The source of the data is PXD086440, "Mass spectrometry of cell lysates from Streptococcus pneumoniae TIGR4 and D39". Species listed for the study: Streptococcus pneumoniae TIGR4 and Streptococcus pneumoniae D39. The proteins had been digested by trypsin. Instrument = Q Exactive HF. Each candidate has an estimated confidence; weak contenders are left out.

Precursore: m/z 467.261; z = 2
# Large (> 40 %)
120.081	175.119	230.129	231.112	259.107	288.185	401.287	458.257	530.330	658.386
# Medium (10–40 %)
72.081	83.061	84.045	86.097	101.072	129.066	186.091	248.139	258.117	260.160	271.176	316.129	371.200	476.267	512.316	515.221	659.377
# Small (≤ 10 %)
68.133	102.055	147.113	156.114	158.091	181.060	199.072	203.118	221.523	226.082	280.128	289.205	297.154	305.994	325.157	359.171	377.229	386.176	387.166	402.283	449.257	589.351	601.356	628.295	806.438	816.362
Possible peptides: {"QFGAEILR": "very high"}
Modifications: none
Molecular formula: C42H68N12O12
Intensity explained: 54%
Cleavages seen: 4 of 7
Organism: Streptococcus pneumoniae
Stretches of unproven order: Q1-F2, G3-A4
Labelled peaks: 84.045 [imm(E-H2O)]; 86.097 [imm(L/I)]; 101.072 [a1]; 102.055 [imm(E)]; 120.081 [imm(F)]; 129.066 [GA internal]; 158.091 [y1-NH3]; 175.119 [y1]; 248.139 [a2]; 259.107 [b2-NH3]; 271.176 [y2-NH3]; 316.129 [b3-NH3]; 387.166 [b4-NH3]; 401.287 [y3]; 458.257 [prec-H2O++]; 512.316 [y4-H2O]; 515.221 [b5-H2O]; 530.330 [y4]; 658.386 [y6]